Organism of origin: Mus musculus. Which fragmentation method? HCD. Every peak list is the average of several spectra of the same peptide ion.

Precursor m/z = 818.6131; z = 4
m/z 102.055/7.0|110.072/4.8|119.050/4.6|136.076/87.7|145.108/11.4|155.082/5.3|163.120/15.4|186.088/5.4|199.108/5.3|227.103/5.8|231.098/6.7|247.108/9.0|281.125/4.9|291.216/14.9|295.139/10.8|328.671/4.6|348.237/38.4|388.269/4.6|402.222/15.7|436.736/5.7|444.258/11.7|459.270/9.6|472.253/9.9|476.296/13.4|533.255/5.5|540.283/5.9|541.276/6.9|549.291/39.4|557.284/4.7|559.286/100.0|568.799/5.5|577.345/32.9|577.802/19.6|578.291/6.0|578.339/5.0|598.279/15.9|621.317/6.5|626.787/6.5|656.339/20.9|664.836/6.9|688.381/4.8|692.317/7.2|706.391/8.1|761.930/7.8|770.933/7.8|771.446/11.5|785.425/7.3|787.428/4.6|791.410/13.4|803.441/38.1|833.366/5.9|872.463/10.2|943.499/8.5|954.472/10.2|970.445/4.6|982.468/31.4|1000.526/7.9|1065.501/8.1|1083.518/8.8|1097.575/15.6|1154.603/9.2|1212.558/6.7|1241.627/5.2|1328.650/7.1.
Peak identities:
* 291.216 = y1 +K(+144.10)
* 348.237 = y2 +G
* 476.296 = y3 +Q
* 577.345 = y4 +T
* 706.391 = y5 +E
* 803.441 = y6 +P
* 402.222 = y6++
* 970.445 = y7 +S(+79.97)
* 598.279 = y10++ +PGA
* 626.787 = y11++ +G
* 444.258 = b3 +(+144.10)-LGE
* 559.286 = b4 +D
* 656.339 = b5 +P
* 982.468 = b7 +YY
* 1083.518 = b8 +T
* 1212.558 = b9 +E
* 459.270 = y3-NH3
* 688.381 = y5-H2O
* 785.425 = y6-H2O
* 872.463 = y7-H3PO4
* 436.736 = y7-H3PO4++
* 943.499 = y8-H3PO4
* 472.253 = y8-H3PO4++
* 1000.526 = y9-H3PO4
* 1097.575 = y10-H3PO4
* 549.291 = y10-H3PO4++
* 1154.603 = y11-H3PO4
* 577.802 = y11-H3PO4++
* 1241.627 = y12-H3PO4
* 621.317 = y12-H3PO4++
* 1328.650 = y13-H3PO4
* 664.836 = y13-H3PO4++
* 541.276 = b4-H2O
* 1065.501 = b8-H2O
* 954.472 = a7
* 155.082 = int. GP
* 186.088 = int. GQ
* 199.108 = int. PE-CO
* 227.103 = int. PE
* 231.098 = int. TE
* 102.055 = imm. E
* 136.076 = imm. Y
* 145.108 = intact tag
* 578.339 = y4 13C
ID: (+144.10)-LGEDPYYTENGGGQGYSSGPGAS(+79.97)PETQGK(+144.10)
Estimated probability: 99%
Runners-up: n/a
Chemical formula: C131[13C]6H204N35[15N]2O54P | Theoretical neutral mass: 3270.4234 Da | Bonds covered: 15 of 28 | Taxon: Mus musculus | Residues whose order the peaks leave open: L1-E3, N10-S18, P20-A22